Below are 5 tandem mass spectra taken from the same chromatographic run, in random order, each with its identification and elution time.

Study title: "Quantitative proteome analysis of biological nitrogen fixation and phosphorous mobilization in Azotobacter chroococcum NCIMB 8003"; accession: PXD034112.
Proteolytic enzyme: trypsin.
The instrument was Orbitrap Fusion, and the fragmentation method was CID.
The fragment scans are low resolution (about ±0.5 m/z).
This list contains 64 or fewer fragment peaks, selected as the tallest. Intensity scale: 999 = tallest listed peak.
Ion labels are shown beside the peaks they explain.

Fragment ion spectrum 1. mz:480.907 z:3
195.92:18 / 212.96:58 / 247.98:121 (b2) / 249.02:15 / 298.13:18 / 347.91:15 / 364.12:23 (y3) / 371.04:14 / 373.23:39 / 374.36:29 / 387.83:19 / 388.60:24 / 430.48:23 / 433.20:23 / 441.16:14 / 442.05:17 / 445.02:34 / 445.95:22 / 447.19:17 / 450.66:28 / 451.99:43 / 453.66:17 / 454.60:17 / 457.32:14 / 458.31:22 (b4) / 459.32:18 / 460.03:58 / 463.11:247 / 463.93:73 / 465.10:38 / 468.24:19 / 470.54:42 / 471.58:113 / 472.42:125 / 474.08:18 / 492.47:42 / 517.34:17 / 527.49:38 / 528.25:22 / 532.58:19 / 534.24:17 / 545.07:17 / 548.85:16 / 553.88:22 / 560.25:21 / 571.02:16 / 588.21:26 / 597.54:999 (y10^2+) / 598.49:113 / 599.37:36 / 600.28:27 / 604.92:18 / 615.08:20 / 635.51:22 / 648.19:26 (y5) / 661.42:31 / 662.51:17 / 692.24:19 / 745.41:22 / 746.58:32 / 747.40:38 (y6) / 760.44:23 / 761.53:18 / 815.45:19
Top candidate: SC[Carbamidomethyl]PIHVVFHGC[Carbamidomethyl]K (confidence 0.99)
RT: 31.4 min

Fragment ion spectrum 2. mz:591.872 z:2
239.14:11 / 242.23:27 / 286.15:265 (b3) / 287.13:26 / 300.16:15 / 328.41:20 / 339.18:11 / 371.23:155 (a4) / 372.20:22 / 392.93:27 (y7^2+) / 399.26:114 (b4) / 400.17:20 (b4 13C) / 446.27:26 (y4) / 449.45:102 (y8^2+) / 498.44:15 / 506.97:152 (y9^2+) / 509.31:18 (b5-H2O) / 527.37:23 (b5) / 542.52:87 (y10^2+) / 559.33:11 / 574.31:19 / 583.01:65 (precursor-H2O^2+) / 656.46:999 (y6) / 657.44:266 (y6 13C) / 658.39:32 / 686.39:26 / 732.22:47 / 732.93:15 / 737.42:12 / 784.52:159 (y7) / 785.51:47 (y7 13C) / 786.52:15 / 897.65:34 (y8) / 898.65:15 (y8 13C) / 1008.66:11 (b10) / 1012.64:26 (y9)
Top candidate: VADLKPISLAR (confidence 0.99)
RT: 42.4 min

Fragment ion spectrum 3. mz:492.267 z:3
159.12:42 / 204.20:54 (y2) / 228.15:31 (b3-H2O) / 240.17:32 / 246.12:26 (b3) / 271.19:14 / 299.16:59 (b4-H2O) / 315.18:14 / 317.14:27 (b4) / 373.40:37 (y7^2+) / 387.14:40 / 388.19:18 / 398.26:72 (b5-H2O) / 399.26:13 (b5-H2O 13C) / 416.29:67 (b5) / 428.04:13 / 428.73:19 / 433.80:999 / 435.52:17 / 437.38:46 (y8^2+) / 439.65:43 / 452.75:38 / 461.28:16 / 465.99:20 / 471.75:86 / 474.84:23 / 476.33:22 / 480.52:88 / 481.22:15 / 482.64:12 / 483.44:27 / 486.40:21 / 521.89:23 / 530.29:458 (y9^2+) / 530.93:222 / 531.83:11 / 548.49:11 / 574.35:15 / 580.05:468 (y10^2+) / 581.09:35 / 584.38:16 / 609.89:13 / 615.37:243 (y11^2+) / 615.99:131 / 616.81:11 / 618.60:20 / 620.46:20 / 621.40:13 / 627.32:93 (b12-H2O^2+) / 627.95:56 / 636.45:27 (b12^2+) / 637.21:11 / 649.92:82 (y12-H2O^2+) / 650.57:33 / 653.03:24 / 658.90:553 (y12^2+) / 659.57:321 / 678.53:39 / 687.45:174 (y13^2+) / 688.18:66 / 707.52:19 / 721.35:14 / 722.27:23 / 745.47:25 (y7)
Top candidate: TGSAVWQGNLKEGK (confidence 0.99)
RT: 33.4 min

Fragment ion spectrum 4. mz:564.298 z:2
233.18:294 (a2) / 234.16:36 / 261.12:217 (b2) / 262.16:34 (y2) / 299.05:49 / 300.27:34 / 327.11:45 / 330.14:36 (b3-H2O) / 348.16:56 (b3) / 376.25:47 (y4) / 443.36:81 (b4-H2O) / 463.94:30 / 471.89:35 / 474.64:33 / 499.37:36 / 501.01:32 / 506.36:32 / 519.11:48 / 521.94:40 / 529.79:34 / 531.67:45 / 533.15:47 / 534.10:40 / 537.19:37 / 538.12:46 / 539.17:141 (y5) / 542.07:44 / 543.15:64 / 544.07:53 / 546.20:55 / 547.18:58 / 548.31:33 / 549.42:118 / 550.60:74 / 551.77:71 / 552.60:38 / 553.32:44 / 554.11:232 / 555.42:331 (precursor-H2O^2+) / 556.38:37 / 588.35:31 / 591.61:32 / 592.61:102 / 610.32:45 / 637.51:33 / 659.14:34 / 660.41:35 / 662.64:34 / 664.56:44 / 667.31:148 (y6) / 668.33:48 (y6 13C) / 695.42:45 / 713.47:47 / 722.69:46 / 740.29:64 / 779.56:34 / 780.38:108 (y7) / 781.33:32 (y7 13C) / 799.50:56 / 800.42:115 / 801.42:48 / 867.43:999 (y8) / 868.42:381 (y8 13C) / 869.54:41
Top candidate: FISIQYGGDK (confidence 0.99)
RT: 48.5 min

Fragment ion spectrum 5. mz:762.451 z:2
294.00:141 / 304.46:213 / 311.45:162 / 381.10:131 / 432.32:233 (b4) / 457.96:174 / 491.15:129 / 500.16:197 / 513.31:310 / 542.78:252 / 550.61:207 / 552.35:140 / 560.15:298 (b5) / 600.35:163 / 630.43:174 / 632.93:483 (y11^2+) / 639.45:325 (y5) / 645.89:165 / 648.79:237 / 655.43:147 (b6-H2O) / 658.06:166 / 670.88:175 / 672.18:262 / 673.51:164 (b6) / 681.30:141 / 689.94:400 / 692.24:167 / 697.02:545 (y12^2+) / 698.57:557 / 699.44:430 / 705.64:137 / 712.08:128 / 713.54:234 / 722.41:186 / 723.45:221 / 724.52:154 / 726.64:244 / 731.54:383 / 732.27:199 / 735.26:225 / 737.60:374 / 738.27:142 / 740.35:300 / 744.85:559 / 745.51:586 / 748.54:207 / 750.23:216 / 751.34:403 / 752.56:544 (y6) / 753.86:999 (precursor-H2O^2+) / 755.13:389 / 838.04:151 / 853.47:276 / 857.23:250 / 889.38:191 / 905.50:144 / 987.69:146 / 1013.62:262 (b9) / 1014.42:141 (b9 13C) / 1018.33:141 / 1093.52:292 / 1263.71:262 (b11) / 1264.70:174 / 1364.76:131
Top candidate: MKGDKIVIQHLNK (confidence 0.99)
RT: 26.8 min